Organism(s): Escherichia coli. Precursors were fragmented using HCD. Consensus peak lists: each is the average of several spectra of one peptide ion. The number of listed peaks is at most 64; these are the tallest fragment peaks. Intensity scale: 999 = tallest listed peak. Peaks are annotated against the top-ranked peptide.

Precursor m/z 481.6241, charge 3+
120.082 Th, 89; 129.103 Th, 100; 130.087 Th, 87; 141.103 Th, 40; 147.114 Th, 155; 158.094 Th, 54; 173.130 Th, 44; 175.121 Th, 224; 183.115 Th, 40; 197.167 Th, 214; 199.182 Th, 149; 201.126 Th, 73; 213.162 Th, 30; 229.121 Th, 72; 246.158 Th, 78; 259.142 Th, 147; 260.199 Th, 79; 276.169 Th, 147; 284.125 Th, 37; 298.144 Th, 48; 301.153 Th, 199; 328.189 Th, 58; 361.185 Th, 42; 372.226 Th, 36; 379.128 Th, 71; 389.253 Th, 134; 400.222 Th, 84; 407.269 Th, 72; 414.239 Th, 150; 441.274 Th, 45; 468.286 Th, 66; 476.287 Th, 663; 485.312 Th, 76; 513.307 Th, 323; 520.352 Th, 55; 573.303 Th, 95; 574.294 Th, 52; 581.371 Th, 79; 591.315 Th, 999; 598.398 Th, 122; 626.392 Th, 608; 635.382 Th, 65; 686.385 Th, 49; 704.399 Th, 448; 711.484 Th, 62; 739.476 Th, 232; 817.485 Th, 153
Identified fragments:
m/z 175.121: y1+ +R
m/z 276.169: y2+ +T
m/z 389.253: y3+ +I
m/z 476.287: y4+ +S
m/z 591.315: y5+ +D
m/z 704.399: y6+ +L
m/z 817.485: y7+ +L
m/z 301.153: b2+ +[Carbamidomethyl]-KD
m/z 400.222: b3+ +V
m/z 513.307: b4+ +I
m/z 626.392: b5+ +I
m/z 739.476: b6+ +L
m/z 158.094: y1-NH3+
m/z 259.142: y2-NH3+
m/z 573.303: y5-H2O+
m/z 686.385: y6-H2O+
m/z 284.125: b2-NH3+
m/z 372.226: a3+
m/z 485.312: a4+
m/z 598.398: a5+
m/z 711.484: a6+
m/z 173.130: int. SI-CO
m/z 183.115: int. SI-H2O
m/z 201.126: int. SI
m/z 213.162: int. VI
m/z 229.121: int. LD
m/z 328.189: int. DVI
m/z 441.274: int. DVII
Candidate peptides:
#1 [Carbamidomethyl]-KDVIILLDSITR (prob. 75%)
#2 KD[Carbamidomethyl]VIILLDSITR (prob. 15%)
#3 K[Carbamidomethyl]DVIILLDSITR (prob. 5%)
Protein match: Transcription termination factor Rho (rho, P0AG30)